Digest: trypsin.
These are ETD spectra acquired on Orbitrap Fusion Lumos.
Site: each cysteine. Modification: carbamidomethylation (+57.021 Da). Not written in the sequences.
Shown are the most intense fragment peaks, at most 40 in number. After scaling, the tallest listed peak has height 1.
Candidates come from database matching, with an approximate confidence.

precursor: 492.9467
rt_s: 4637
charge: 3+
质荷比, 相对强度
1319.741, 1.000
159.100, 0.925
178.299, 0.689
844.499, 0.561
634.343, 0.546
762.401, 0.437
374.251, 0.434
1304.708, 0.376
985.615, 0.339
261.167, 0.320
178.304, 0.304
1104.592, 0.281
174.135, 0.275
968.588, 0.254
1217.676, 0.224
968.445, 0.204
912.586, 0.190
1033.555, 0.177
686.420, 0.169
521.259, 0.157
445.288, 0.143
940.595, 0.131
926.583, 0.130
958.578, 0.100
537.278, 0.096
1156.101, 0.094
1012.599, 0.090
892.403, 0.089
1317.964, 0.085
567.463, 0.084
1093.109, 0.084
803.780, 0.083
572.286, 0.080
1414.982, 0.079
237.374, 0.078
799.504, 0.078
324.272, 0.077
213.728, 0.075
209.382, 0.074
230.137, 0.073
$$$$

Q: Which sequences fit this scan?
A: RSLAALSQIAYQR
P(correct): 99%

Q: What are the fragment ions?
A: 159.100 (z1); 174.135 (c1); 261.167 (c2); 374.251 (c3); 445.288 (c4); 521.259 (z4); 537.278 (y4); 634.343 (z5); 762.401 (z6); 844.499 (c8); 1033.555 (z9); 1104.592 (z10); 1217.676 (z11); 1304.708 (z12); 1319.741 (c12)

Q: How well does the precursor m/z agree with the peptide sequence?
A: The expected m/z is 492.9476, making the error -1.8 ppm.

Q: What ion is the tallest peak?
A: The ion c12 accounts for m/z 1319.741: the first 12 residues (RSLAALSQIAYQ), charge 1+.